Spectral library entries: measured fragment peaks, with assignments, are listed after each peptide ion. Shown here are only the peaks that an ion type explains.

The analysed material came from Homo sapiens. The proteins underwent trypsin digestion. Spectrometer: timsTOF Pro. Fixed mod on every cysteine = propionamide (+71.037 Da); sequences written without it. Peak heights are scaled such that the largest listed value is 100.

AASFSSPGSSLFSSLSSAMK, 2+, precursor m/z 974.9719
moz 278.158; int 26; id y2
moz 349.193; int 19; id y3
moz 359.174; int 32; id b4-H2O
moz 377.185; int 35; id b4
moz 419.195; int 20; id y4-NH3
moz 436.218; int 19; id y4
moz 446.204; int 16; id b5-H2O
moz 464.216; int 67; id b5
moz 505.243; int 57; id y5-H2O
moz 506.221; int 19; id y5-NH3
moz 523.254; int 57; id y5
moz 533.237; int 81; id b6-H2O
moz 551.248; int 79; id b6
moz 636.347; int 22; id y6
moz 699.855; int 26; id y14^2
moz 700.351; int 41; id y14^2+i
moz 723.371; int 20; id y7
moz 743.362; int 21; id y15^2
moz 774.338; int 48; id b9-H2O
moz 786.883; int 38; id y16^2
moz 792.398; int 20; id y8-H2O
moz 810.397; int 34; id y8
moz 860.430; int 21; id y17^2
moz 861.375; int 28; id b10-H2O
moz 939.478; int 30; id y9-H2O
moz 957.453; int 22; id y9
moz 966.463; int 51; id parent-NH3^2
moz 1157.583; int 35; id y11
moz 1398.690; int 100; id y14
Match confidence: very high, 99%